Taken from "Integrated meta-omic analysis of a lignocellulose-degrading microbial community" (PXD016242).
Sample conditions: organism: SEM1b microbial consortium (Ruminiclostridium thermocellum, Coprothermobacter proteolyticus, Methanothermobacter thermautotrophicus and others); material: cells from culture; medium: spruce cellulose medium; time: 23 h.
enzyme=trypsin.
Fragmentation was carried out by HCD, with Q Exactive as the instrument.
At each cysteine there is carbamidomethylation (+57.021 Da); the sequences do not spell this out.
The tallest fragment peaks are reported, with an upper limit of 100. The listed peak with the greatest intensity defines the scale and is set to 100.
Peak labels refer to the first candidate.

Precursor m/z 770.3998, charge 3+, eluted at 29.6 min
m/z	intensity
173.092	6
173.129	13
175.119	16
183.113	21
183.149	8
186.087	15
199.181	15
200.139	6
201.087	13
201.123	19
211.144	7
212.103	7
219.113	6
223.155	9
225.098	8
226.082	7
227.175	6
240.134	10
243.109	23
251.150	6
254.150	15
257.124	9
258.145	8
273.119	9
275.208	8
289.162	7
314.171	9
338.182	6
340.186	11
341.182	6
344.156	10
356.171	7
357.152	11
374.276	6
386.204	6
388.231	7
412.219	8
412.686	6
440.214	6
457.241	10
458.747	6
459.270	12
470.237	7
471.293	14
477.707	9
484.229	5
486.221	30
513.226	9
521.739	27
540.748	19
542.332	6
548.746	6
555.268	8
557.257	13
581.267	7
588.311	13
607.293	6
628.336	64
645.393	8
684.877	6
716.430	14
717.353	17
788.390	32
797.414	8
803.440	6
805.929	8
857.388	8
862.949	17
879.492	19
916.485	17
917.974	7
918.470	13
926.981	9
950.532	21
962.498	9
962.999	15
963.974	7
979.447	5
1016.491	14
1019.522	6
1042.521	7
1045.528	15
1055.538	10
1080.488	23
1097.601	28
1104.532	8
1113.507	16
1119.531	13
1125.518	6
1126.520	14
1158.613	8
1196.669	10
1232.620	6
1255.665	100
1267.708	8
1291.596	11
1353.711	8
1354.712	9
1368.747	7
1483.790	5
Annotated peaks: 175.119 is y1 +R | 289.162 is y2 +N | 388.231 is y3 +V | 459.270 is y4 +A | 588.311 is y5 +E | 717.353 is y6 +E | 788.390 is y7 +A | 916.485 is y8 +K | 458.747 is y8++ | 1045.528 is y9 +E | 1158.613 is y10 +L | 1255.665 is y11 +P | 628.336 is y11++ | 1368.747 is y12 +I | 684.877 is y12++ | 805.929 is y14++ +QN | 862.949 is y15++ +N | 926.981 is y16++ +Q | 962.498 is y17++ +A | 1019.522 is y18++ +N | 201.123 is b2 +LS | 386.204 is b4 +AN | 457.241 is b5 +A | 797.414 is y14-NH3++ | 917.974 is y16-H2O++ | 918.470 is y16-NH3++ | 183.113 is b2-H2O | 254.150 is b3-H2O | 440.214 is b5-NH3 | 173.129 is a2 | 173.092 is int(AE-CO) | 183.149 is int(IP-CO) | 186.087 is int(AN) | 200.139 is int(KA) | 201.087 is int(AE) | 211.144 is int(IP) | 240.134 is int(EK-H2O) | 243.109 is int(QN) | 257.124 is int(ANA) | 258.145 is int(EK) | 273.119 is int(SAN) | 340.186 is int(PLE) | 344.156 is int(SANA) | 357.152 is int(NQN) | 470.237 is int(NQNI) | 962.999 is y17++ 13C
Top candidate: LSANAQNQNIPLEKAEEAVNR (near certain)
Formula: C96H161N31O35 | Theoretical neutral mass: 2308.1771 Da | Mass error: +0.2 ppm | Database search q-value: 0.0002 | Observed mass: 2308.178 Da